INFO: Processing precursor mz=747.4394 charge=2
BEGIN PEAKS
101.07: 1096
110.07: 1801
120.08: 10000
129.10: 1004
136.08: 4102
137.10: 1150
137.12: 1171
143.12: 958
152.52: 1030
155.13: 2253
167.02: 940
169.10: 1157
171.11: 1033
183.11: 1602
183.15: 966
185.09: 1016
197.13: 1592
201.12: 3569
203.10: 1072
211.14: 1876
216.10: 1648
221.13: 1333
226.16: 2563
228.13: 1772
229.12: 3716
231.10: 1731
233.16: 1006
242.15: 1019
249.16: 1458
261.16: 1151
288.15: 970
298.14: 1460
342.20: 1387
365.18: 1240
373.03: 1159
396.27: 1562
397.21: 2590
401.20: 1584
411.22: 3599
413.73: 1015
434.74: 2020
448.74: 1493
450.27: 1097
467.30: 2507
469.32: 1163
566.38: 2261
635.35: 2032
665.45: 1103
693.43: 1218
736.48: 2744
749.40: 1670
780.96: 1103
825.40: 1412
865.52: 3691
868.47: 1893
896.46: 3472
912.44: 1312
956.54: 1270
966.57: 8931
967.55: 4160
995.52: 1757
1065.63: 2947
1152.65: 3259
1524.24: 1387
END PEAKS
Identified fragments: [(137.12, "y1-H2O"), (155.13, "y1"), (201.12, "a2"), (226.16, "y2"), (228.13, "internal VAG"), (229.12, "b2"), (242.15, "internal AGI"), (342.20, "b3"), (396.27, "y4"), (401.20, "internal VTEA"), (411.22, "b4-H2O"), (467.30, "y5"), (566.38, "y6"), (665.45, "y7"), (736.48, "y8"), (865.52, "y9"), (966.57, "y10"), (1065.63, "y11")]
Peptide: LDLSVTEAVVAGIAK(+8)
Probability correct: 99%
Close rivals: none found
Theoretical neutral mass: 1492.8592 Da
Precursor error: +3.4 ppm
Bond coverage: 12 of 14
Organism: Homo sapiens
Neutral mass: 1492.864 Da

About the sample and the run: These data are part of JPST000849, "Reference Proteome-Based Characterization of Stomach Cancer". Species sampled: Homo sapiens. Recorded for this sample: strain: SNU-1; material: cells; health: stomach cancer; fraction: fraction 7. Enzymatic digestion was performed using trypsin. These are HCD spectra acquired on Q Exactive.